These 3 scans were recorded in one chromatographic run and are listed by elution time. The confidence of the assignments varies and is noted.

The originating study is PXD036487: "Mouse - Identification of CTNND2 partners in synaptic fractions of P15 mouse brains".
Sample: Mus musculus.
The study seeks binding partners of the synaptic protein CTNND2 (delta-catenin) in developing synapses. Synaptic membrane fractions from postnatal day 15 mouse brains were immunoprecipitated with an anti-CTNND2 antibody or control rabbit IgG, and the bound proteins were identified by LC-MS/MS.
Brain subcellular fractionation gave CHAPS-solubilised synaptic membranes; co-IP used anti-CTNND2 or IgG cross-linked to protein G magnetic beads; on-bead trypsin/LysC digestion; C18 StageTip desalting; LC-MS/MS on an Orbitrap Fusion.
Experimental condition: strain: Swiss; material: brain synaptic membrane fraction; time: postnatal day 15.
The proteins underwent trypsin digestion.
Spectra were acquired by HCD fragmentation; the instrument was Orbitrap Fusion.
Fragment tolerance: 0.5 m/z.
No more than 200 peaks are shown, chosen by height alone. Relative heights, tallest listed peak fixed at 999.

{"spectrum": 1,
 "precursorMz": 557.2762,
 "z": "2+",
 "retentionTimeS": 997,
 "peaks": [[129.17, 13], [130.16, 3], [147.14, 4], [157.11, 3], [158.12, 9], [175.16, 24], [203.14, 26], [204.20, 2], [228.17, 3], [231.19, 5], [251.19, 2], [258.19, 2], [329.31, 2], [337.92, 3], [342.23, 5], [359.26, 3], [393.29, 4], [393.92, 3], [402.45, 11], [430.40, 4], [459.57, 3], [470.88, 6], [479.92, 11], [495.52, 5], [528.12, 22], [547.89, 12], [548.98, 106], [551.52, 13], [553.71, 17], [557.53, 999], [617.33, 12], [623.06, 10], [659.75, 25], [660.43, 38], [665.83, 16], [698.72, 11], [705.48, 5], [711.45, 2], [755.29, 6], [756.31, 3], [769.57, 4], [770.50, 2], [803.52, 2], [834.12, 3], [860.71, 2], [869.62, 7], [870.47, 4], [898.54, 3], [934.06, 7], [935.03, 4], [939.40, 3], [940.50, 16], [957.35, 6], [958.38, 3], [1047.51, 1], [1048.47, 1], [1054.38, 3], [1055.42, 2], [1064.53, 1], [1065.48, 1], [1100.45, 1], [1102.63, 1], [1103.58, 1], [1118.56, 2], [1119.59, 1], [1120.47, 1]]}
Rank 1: no reliable match

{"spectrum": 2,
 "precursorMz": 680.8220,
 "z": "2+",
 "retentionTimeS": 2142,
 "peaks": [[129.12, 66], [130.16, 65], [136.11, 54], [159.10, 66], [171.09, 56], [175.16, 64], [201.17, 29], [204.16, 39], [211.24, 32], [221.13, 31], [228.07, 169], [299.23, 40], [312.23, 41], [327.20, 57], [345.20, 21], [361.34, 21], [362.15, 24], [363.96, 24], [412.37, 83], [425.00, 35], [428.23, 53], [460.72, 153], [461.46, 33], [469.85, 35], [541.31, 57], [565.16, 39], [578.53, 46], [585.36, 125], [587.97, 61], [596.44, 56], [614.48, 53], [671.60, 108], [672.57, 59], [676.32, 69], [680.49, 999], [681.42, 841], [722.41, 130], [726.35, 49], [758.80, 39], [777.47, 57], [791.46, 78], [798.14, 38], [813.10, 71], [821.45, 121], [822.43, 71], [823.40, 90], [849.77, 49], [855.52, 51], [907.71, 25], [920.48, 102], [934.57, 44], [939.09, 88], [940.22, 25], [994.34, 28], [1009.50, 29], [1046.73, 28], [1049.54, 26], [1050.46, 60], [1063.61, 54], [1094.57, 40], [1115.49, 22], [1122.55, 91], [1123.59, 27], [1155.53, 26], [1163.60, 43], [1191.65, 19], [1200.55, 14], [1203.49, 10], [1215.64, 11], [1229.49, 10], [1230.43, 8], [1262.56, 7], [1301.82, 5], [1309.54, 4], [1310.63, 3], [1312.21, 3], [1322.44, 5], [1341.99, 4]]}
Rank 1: unidentified

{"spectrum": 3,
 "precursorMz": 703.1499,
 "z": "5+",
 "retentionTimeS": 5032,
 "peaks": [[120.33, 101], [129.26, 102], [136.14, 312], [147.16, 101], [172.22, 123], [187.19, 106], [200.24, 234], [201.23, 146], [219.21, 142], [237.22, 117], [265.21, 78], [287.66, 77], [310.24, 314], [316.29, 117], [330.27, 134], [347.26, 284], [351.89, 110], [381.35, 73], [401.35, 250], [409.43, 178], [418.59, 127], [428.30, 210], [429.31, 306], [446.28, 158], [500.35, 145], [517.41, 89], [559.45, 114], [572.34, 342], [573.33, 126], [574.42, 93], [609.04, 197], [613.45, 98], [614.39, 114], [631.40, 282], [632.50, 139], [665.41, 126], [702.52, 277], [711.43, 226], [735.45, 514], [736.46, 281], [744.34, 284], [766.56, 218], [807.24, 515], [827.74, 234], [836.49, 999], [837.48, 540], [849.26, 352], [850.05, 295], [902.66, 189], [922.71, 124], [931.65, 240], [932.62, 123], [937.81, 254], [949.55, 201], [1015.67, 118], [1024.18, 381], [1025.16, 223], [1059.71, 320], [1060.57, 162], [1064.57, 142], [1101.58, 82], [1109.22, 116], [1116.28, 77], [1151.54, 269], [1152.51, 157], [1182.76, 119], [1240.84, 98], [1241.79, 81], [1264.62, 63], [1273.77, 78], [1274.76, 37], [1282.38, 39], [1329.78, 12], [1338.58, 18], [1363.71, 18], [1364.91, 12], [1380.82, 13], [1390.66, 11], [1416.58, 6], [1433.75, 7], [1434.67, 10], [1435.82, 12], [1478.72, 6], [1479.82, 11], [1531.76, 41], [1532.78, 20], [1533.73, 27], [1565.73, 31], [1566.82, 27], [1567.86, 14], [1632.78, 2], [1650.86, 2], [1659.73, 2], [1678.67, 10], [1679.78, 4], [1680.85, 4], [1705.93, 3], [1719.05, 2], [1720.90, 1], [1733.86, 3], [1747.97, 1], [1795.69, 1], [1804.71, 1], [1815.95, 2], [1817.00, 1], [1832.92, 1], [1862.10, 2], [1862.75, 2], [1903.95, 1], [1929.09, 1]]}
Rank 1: QAFVAGGAGSGEPPHVPHHISDVLSDITYYVYK, high, 99%
Elemental formula: C161H235N41O48; Backbone bonds with an ion: 20 of 32
Explained peaks: y1 at 147.16 | y2 at 310.24 | y3 at 409.43 | y4 at 572.34 | y5 at 735.45 | y6 at 836.49 | y7 at 949.55 | y8 at 1064.57 | y9 at 1151.54 | y10 at 1264.62 | y13 at 1565.73 | y21++ at 1240.84 | y21+++ at 827.74 | y25+++ at 937.81 | y29++ at 1533.73 | b2 at 200.24 | b3 at 347.26 | b4 at 446.28 | b5 at 517.41 | b6++ at 287.66 | b7 at 631.40 | b7++ at 316.29 | b8++ at 351.89 | b18++ at 849.26 | b26++ at 1282.38 | y1-H2O at 129.26 | b3-NH3 at 330.27 | b4-H2O at 428.30 | b4-NH3 at 429.31 | b5-NH3 at 500.35 | b7-H2O at 613.45 | b7-NH3 at 614.39 | a2 at 172.22 | a13 at 1101.58 | y7-H2O or y25-H2O+++ at 931.65 | imm Y at 136.14 | y4 M+1 at 573.33 | b7 M+1 at 632.50 | y5 M+1 at 736.46 | y6 M+1 at 837.48 | y9 M+1 at 1152.51 | y13 M+1 at 1566.82